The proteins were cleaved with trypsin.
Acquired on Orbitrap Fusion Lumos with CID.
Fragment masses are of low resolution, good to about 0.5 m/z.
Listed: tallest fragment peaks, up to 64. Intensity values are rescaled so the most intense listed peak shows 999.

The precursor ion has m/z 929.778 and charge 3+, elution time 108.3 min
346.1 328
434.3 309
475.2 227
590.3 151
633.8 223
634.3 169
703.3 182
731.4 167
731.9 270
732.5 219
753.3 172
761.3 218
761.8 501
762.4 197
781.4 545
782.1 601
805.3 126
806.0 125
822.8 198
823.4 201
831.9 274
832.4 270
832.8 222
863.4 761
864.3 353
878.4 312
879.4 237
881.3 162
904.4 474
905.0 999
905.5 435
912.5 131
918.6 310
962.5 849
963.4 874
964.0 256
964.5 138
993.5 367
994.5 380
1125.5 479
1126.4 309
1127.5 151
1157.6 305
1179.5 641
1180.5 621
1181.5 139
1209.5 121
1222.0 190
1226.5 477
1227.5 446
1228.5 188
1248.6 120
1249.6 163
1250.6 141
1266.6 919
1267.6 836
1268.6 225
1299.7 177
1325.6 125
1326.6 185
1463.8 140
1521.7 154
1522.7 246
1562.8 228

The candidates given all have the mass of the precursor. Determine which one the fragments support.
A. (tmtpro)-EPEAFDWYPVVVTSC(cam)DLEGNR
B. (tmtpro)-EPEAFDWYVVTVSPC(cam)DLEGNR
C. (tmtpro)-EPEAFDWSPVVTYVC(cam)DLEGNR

Answer C: (tmtpro)-EPEAFDWSPVVTYVC(cam)DLEGNR. Matched b and y ions: 11 for A, 10 for B and 17 for C.

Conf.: confident
What each peak is: y(3) (346.1) | b(1) (434.3) | y(4) (475.2) | b(7)(2+) (590.3) | b(8)(2+) (633.8) | y(6) (703.3) | b(4) (731.4) | b(10)(2+) (731.9) | y(13)(2+) (761.8) | b(11)(2+) (781.4) | y(14)(2+) (805.3) | b(12)-H2O(2+) (822.8) | b(12)(2+) (831.9) | y(7) (863.4) | y(7) M+1 (864.3) | b(5) (878.4) | b(13)-H2O(2+) (904.4) | y(8) (962.5) | b(14)(2+) (963.4) | b(6) (993.5) | y(9) (1125.5) | y(9) M+1 (1126.4) | b(7) (1179.5) | y(10)-NH3 (1209.5) | b(18)(2+) (1222.0) | y(10) (1226.5) | y(10) M+1 (1227.5) | b(8)-H2O (1248.6) | b(8) (1266.6) | b(8) M+1 (1267.6) | y(11) (1325.6) | y(13) (1521.7)